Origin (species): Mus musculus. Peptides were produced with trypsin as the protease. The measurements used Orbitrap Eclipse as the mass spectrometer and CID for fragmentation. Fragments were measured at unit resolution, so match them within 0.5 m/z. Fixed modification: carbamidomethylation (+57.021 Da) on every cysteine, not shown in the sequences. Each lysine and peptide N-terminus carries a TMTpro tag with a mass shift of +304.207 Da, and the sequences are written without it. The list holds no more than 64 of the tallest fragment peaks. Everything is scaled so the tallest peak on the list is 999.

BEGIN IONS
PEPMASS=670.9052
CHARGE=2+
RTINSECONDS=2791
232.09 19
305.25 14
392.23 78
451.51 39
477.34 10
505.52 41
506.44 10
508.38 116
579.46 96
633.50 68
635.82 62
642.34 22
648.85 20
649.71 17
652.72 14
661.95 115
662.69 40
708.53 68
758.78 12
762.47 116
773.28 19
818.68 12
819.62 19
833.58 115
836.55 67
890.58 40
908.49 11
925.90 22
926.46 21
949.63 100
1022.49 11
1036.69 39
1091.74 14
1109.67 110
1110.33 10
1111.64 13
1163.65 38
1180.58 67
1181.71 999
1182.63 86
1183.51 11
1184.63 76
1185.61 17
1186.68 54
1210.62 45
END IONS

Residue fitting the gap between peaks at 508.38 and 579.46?
Between the peaks lies a gap of 71.08, matching alanine (A), for which the residue mass is 71.04.

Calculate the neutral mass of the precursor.
1339.796 Da; that is (m/z − 1.00728) times 2.

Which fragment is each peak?
762.47 = b4, 508.38 = y2, 833.58 = b5, 661.95 = prec-H2O++, 949.63 = y6, 579.46 = y3, 392.23 = b1, 633.50 = b3, 708.53 = y4, 836.55 = y5, 505.52 = b2, 890.58 = b6, 451.51 = y1, 506.44 = b2 13C

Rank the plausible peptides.
SLQEAGK
Confidence: 0.99

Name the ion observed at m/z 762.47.
Identity of m/z 762.47: b4 - the first 4 residues (SLQE), charge 1+.

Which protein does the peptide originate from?
Monocarboxylate transporter 1 (Slc16a1, P53986), residues 213 to 219.

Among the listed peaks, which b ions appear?
b1, b2, b3, b4, b5 and b6.

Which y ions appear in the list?
y1, y2, y3, y4, y5 and y6.